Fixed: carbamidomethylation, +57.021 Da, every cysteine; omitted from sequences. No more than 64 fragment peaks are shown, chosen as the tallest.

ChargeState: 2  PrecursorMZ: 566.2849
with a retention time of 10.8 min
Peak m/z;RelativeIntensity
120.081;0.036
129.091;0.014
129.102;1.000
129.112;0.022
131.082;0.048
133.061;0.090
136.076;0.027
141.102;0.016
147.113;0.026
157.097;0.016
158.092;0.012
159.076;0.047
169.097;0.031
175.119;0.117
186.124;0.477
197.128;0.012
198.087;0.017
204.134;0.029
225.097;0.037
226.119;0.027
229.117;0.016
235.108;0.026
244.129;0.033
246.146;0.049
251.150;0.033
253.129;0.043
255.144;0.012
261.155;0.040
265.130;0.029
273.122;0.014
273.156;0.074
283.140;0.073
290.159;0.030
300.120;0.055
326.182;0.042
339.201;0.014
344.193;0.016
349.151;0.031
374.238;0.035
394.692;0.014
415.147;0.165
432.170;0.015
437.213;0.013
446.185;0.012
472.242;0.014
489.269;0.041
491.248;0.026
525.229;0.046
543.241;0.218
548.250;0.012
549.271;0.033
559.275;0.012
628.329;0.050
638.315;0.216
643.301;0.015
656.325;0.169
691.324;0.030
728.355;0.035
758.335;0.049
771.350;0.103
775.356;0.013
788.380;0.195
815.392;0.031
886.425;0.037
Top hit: ASGKPSDDKLN
Confidence: 99%
Precursor error: -1.3 ppm
Matched intensity: 37%
Cleavages seen: 7 of 10
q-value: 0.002
Neutral mass: 1130.555 Da
What each peak is: int PSDDK 543.241, y7 788.380, int PSDDKL 656.325, int PSDD 415.147, y7-NH3 771.350, y1 133.061, int SGK 273.156, int PSD 300.120, b8 758.335, y2 246.146, a2 131.082, b2 159.076, b4-H2O 326.182, y4 489.269, b9 886.425, y3 374.238, y6 691.324, b10-H2O++ 491.248, b3-H2O 198.087, b4 344.193, y2-NH3 229.117, b7 643.301, y7++ 394.692, y4-NH3 472.242, int SGK-H2O 255.144, int SDDK 446.185

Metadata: The material is from Mus musculus. Conditions of this sample: material: prostate; treatment: untreated; time: 8 weeks. Protein cleavage by trypsin. The instrument in this experiment was Q Exactive; ions were fragmented by HCD.